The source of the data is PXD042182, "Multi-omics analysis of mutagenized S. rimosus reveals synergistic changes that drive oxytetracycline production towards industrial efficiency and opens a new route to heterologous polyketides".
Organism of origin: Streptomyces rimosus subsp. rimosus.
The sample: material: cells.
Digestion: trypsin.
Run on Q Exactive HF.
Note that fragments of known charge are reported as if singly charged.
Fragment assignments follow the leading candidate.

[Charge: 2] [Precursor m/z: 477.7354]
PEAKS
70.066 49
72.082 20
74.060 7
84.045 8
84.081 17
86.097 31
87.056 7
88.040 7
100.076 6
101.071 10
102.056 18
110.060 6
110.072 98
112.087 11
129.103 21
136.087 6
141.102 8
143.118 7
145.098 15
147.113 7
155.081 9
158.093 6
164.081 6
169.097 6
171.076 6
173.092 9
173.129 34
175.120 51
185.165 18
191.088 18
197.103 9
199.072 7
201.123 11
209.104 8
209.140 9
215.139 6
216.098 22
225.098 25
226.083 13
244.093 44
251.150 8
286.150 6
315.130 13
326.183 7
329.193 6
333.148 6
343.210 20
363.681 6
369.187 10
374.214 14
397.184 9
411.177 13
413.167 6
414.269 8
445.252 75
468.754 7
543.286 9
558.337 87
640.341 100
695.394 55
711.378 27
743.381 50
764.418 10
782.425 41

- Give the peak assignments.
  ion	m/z
y1	175.120
y3	343.210
y5	543.286
y6	640.341
y7	711.378
b2	244.093
b3	315.130
y1-NH3	158.093
y3-NH3	326.183
b2-H2O	226.083
a1	87.056
a2	216.098
imm P	70.066
imm E-H2O	84.045
imm E	102.056
imm R-NH3	112.087

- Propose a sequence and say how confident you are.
  #1 NEAPAEPAR 99%

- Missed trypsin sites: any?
  The peptide contains none.

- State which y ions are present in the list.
  y1, y3, y5, y6 and y7.

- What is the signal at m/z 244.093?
  What appears at m/z 244.093 is b2, namely the first 2 residues (NE), charge 1+.